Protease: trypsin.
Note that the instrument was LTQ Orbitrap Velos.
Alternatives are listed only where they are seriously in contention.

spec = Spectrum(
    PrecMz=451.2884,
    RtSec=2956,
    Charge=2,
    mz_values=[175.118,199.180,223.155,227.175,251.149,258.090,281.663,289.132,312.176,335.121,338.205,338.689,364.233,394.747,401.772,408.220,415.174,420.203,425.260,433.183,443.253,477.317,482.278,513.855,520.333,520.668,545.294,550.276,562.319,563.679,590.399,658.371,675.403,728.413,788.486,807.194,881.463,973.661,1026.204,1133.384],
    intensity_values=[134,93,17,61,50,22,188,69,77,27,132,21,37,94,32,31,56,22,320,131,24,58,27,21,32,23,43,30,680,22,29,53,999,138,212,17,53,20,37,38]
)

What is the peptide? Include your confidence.
#1 LLLHIHR | 0.98

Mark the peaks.
175.118 (y1) | 312.176 (y2) | 425.260 (y3) | 562.319 (y4) | 281.663 (y4++) | 675.403 (y5) | 338.205 (y5++) | 788.486 (y6) | 394.747 (y6++) | 227.175 (b2) | 477.317 (b4) | 590.399 (b5) | 364.233 (b6++) | 545.294 (y4-NH3) | 658.371 (y5-NH3) | 199.180 (a2) | 223.155 (int. LH-CO) | 251.149 (int. LH)